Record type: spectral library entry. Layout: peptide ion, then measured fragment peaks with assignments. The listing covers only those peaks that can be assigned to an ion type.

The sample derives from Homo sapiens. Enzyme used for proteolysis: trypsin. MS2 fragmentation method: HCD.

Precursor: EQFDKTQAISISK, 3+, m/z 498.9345
120.0818 / 62% imm. F
129.1033 / 93% y1-H2O
130.0872 / 18% y1-NH3
147.1138 / 24% y1
173.1297 / 18% internal IS-CO
201.1246 / 15% internal IS
216.1358 / 30% y2-H2O
230.1145 / 9% a2
234.1464 / 100% y2
240.0994 / 82% b2-H2O
244.1308 / 20% internal DK
301.1529 / 12% internal TQA
347.2313 / 22% y3
387.1684 / 8% b3-H2O
391.2011 / 8% internal FDK
434.2640 / 100% y4
488.2982 / 21% y9++
492.2496 / 9% internal FDKT
545.8110 / 14% y10++
547.3492 / 40% y5
618.3861 / 53% y6
619.3412 / 21% y11++
729.4209 / 21% y7-NH3
731.3336 / 13% b6-H2O
746.4453 / 20% y7
829.4855 / 10% y8-H2O
847.4937 / 49% y8
Estimated confidence: high, 99%

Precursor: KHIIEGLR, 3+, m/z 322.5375
110.0728 / 12% imm. H
143.1195 / 8% internal GL-CO
158.0942 / 16% y1-NH3
171.1147 / 4% internal GL
175.1209 / 47% y1
187.0734 / 3% internal EG
223.1578 / 7% internal HI-CO
248.1535 / 3% b2-H2O
249.1374 / 97% b2-NH3
251.1530 / 12% internal HI
266.1639 / 23% b2
271.1792 / 6% y2-NH3
288.2078 / 10% y2
328.2011 / 6% y3-NH3
345.2283 / 100% y3
351.2540 / 3% a3
361.2387 / 17% b3-H2O
362.2221 / 52% b3-NH3
379.2494 / 42% b3
456.2617 / 43% y4-H2O
474.2725 / 84% y4
492.3354 / 3% b4
587.3577 / 8% y5
Estimated confidence: high, 99%